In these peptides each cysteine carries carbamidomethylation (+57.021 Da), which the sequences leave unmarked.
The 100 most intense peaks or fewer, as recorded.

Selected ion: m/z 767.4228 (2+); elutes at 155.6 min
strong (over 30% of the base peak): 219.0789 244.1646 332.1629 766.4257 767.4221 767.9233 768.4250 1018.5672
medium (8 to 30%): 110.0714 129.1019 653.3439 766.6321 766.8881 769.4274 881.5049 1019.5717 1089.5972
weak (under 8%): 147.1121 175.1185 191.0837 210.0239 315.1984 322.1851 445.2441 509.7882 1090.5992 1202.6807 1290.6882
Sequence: SMILAHLPEINAPK [confident]
Modified residues: none; Chemical formula: C69H116N18O19S; Calculated monoisotopic mass: 1532.8385 Da; Mass error: -4.8 ppm; Cleavages seen: 8 of 13; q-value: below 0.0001; Species: Pseudomonas putida; Precursor neutral mass: 1532.831 Da
Ions assigned: immonium H = 110.0714, y(1)-18 = 129.1019, y(1) = 147.1121, a(2) = 191.0837, b(2) = 219.0789, y(2) = 244.1646, y(3) = 315.1984, internal LAH = 322.1851, b(3) = 332.1629, b(4) = 445.2441, y(9)^2+ = 509.7882, b(6) = 653.3439, precursor^2+ = 767.4221, precursor^2+ isotope = 767.9233, y(8) = 881.5049, y(9) = 1018.5672, y(9) isotope = 1019.5717, y(10) = 1089.5972, y(10) isotope = 1090.5992, y(11) = 1202.6807, b(12) = 1290.6882

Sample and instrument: The sample was sourced from Pseudomonas putida KT2440. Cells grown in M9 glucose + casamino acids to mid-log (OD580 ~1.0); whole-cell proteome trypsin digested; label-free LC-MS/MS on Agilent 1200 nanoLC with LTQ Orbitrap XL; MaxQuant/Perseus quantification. Recorded for this sample: strain: PaW85 (KT2440 isogenic); material: whole cells; genotype: rluA deletion; medium: M9 glucose + casamino acids; time: mid-log phase. Proteolysis was carried out with trypsin. Run on LTQ Orbitrap XL.